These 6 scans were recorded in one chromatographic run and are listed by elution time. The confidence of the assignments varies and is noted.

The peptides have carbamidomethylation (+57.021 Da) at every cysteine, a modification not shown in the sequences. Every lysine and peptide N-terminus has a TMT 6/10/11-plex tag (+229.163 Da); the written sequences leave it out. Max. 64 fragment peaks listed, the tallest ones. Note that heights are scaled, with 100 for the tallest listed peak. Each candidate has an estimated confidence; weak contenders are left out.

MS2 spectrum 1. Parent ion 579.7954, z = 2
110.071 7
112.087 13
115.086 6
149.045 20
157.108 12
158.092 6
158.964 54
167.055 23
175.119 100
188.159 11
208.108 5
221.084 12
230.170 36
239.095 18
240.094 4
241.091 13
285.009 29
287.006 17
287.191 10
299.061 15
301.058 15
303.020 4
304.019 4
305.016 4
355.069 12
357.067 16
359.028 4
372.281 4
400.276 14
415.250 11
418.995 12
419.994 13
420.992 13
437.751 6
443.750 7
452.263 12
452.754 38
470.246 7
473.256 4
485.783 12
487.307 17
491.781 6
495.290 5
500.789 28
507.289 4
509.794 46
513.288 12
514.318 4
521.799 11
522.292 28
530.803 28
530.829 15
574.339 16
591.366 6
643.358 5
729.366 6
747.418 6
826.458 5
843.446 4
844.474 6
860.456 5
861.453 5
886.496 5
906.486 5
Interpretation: GLSSSS[Phospho]RR
Probability correct: 0.55
Runners-up: GLSSS[Phospho]SRR, probability 0.40
Observed mass: 1157.576 Da
Peak identities (first sequence):
y1 +R 175.119
b1 +G 287.191
b2 +L 400.276
b3 +S 487.307
b4 +S 574.339
y1-H2O 157.108
y1-NH3 158.092
b5-H2O 643.358
b7-H3PO4 886.496
b7-H3PO4(2+) 443.750
a2 372.281
prec-H3PO4(2+) 530.803
imm. R-NH3 112.087
cleaved tag 230.170

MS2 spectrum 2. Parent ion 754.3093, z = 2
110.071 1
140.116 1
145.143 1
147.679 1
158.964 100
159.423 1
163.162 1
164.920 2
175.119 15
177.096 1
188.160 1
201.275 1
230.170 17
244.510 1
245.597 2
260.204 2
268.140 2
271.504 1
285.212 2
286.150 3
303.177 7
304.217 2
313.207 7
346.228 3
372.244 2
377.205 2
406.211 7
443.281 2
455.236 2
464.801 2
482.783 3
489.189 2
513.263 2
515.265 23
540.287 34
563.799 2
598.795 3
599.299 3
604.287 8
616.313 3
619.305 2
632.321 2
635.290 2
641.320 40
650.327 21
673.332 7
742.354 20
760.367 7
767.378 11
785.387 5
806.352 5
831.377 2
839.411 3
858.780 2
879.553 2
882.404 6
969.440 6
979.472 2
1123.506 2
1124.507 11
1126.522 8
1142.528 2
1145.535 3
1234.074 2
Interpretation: M[Oxidation]SDTGS[Phospho]PGM[Oxidation]QR
Probability correct: 0.70
Runners-up: M[Oxidation]SDT[Phospho]GSPGM[Oxidation]QR, probability 0.15; M[Oxidation]S[Phospho]DTGSPGM[Oxidation]QR, probability 0.05
Observed mass: 1506.604 Da
Peak identities (first sequence):
y1 +R 175.119
y2 +Q 303.177
y5 +PGM[Oxidation] 604.287
b1 +M[Oxidation] 377.205
y2-NH3 286.150
y5-CH4SO 540.287
y8-H3PO4 831.377
b3-CH4SO 515.265
b4-CH4SO 616.313
b5-CH4SO 673.332
b6-H3PO4 806.352
cleaved tag 230.170

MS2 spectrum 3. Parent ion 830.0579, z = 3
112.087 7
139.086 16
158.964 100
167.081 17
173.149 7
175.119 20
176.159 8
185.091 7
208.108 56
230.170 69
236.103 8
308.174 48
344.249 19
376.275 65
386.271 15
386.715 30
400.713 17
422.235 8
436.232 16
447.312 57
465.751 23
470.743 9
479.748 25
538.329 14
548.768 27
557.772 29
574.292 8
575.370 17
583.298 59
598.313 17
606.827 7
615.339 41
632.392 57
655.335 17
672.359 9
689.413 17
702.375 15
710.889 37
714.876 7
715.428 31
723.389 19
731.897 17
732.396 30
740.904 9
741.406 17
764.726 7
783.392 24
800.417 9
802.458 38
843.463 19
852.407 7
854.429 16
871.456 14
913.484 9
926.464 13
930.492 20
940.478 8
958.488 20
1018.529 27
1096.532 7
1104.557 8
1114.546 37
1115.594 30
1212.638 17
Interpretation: RNDGQASSS[Phospho]PPSESM[Oxidation]GQAK
Probability correct: 0.85
Runners-up: RNDGQASS[Phospho]SPPSESM[Oxidation]GQAK, probability 0.10
PTMs: phosphorylation on S9 and oxidation on M15
Precursor error: +2.1 ppm
Cleavages seen: 10 of 18
Observed mass: 2487.152 Da
Stretches of unproven order: N2-D3, S8-M15
Peak identities (first sequence):
y1 +K 376.275
y2 +A 447.312
y3 +Q 575.370
y4 +G 632.392
b1 +R 386.271
b3 +ND 615.339
b3(2+) 308.174
b4 +G 672.359
b5 +Q 800.417
b5(2+) 400.713
b6 +A 871.456
b6(2+) 436.232
b7 +S 958.488
b7(2+) 479.748
y5-CH4SO 715.428
y6-CH4SO 802.458
y8-CH4SO 1018.529
y9-CH4SO 1115.594
y10-CH4SO 1212.638
b3-NH3 598.313
b4-NH3 655.335
b5-NH3 783.392
b6-NH3 854.429
b7-H2O 940.478
b7-H2O(2+) 470.743
b9-H3PO4 1114.546
b9-H3PO4(2+) 557.772
a6 843.463
a7 930.492
imm. R-NH3 112.087
cleaved tag 230.170

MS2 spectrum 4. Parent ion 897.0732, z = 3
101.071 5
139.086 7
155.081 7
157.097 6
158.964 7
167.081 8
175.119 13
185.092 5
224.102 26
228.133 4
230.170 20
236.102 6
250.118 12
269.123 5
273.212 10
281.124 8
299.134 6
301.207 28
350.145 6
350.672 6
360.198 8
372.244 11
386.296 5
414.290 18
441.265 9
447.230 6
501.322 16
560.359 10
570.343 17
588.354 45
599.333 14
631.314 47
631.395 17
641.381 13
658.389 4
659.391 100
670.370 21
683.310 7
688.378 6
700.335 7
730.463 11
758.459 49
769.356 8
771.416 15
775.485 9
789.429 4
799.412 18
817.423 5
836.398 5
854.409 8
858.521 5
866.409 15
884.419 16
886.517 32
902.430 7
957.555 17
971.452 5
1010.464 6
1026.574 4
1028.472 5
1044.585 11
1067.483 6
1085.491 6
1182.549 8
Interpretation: ALSSAVQASPTS[Phospho]PGGSPSS[Phospho]PSSGQR
Probability correct: 0.75
Runners-up: ALSSAVQASPT[Phospho]SPGGSPSS[Phospho]PSSGQR, probability 0.10; ALSSAVQASPTS[Phospho]PGGS[Phospho]PSSPSSGQR, probability 0.05; ALSSAVQAS[Phospho]PTSPGGSPSS[Phospho]PSSGQR, probability 0.05
Observed mass: 2688.198 Da
Peak identities (first sequence):
y1 +R 175.119
y3 +GQ 360.198
y4 +S 447.230
y6 +PS 631.314
b1 +A 301.207
b2 +L 414.290
b3 +S 501.322
b4 +S 588.354
b5 +A 659.391
b6 +V 758.459
b7 +Q 886.517
b8 +A 957.555
b9 +S 1044.585
y7-H3PO4 700.335
y7-H3PO4(2+) 350.672
y9-H3PO4 884.419
y10-H3PO4 971.452
y11-H3PO4 1028.472
y12-H3PO4 1085.491
y13-H3PO4 1182.549
b4-H2O 570.343
b5-H2O 641.381
b9-H2O 1026.574
a1 273.212
a2 386.296
a4 560.359
a5 631.395
a6 730.463
a7 858.521
int(PG) 155.081
int(SP-CO) 157.097
int(SP-H2O) 167.081
int(SP) 185.092
int(VQ) 228.133
int(PGGS) 299.134
imm. Q 101.071
cleaved tag 230.170

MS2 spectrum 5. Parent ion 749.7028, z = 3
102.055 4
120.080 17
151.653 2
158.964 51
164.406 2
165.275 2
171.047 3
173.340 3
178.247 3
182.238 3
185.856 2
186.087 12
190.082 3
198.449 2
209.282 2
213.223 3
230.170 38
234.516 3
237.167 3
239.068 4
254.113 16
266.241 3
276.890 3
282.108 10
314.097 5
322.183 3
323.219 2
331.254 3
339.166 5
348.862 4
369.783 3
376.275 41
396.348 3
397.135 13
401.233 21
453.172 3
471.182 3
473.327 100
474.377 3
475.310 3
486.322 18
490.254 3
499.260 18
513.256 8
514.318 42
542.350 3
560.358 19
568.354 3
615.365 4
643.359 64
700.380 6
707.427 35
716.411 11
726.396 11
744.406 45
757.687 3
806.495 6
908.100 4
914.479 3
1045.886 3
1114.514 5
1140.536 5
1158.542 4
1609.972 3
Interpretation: GNIETTS[Phospho]EDGQVFSPK
Probability correct: 0.75
Runners-up: GNIETT[Phospho]SEDGQVFSPK, probability 0.20
Observed mass: 2246.087 Da
Peak identities (first sequence):
y1 +K 376.275
y2 +P 473.327
y2(2+) 237.167
y3 +S 560.358
y4 +F 707.427
y5 +V 806.495
b2 +GN 401.233
b3 +I 514.318
b4 +E 643.359
b5 +T 744.406
y3-H2O 542.350
b5-H2O 726.396
b7-H3PO4 914.479
b9-H3PO4 1158.542
a3 486.322
a4 615.365
a5 716.411
int(GQ) 186.087
imm. E 102.055
imm. F 120.080
cleaved tag 230.170

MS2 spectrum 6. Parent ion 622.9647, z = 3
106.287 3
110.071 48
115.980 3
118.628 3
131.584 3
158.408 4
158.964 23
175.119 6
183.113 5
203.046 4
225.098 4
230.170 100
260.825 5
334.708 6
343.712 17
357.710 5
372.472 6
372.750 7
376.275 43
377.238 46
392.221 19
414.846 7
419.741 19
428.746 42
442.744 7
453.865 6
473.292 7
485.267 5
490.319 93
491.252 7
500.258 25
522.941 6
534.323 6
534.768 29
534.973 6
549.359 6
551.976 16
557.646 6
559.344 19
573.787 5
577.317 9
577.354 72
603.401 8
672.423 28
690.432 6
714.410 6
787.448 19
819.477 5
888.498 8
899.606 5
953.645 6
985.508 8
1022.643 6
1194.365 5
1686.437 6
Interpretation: FLSHS[Phospho]TDS[Phospho]LNK
Probability correct: 0.99
PTMs: phosphorylation on S5 and phosphorylation on S8
Precursor error: -0.5 ppm
Cleavages seen: 6 of 10
Observed mass: 1865.872 Da
Stretches of unproven order: S5-S8, L9-N10
Peak identities:
y1 +K 376.275
y3 +LN 603.401
b1 +F 377.238
b2 +L 490.319
b3 +S 577.354
b4 +H 714.410
b4(2+) 357.710
y2-NH3 473.292
y4-H3PO4 672.423
y5-H3PO4 787.448
y6-H3PO4 888.498
b3-H2O 559.344
b5-H3PO4(2+) 392.221
b6-H3PO4(2+) 442.744
b7-H3PO4(2+) 500.258
a3 549.359
int(SH) 225.098
imm. H 110.071
cleaved tag 230.170

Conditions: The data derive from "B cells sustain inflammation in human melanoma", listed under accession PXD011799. This sample is of Homo sapiens origin. Sample conditions: material: EBV-immortalized B cells (peripheral blood and tumor-associated); extract: TiO2 phosphopeptide enrichment; fraction: 9. The protease here was trypsin. The mass spectrometer used was Orbitrap Fusion Lumos, with HCD as the fragmentation method.